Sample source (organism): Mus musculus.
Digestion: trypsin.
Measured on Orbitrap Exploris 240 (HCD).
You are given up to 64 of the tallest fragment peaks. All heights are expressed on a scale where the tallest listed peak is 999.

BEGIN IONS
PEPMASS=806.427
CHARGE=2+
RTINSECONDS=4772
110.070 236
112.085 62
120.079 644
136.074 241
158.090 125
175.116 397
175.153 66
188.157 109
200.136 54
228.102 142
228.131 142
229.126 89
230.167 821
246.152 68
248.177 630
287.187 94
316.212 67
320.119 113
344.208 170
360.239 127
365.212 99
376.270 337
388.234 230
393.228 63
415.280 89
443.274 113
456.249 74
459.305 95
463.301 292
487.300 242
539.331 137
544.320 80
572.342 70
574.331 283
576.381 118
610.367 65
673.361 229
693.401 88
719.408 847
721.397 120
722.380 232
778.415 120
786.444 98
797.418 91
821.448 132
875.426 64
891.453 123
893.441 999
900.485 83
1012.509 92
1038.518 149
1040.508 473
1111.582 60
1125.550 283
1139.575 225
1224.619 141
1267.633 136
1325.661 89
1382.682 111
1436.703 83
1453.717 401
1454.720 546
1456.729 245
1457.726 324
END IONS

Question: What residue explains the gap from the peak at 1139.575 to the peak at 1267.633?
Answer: A residue mass of 128.059, that of glutamine (Q), matches the observed gap of 128.058.

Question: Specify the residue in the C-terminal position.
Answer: Arginine (R).

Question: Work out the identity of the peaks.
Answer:
y1 175.12
y2 246.15
y5 572.34
y6 719.41
y8 891.45
y9 1038.52
y10 1125.55
y11 1224.62
y12 1325.66
b1 287.19
b2 388.23
b3 487.30
b4 574.33
b5 721.40
b6 778.42
b7 893.44
b8 1040.51
b9 1139.58
b10 1267.63
y1-NH3 158.09
y2-NH3 229.13
y4-NH3 456.25
b7-H2O 875.43
a2 360.24
a3 459.31
a5 693.40
a8 1012.51
a9 1111.58
p-H2O^2 797.42
int(VQ-CO) 200.14
int(VQ) 228.13
int(FGD) 320.12
imm. R-NH3 112.09
imm. F 120.08
tag ion 230.17

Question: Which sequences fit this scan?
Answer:
1. (+229.16)-GTVSFGDFVQVAR - confident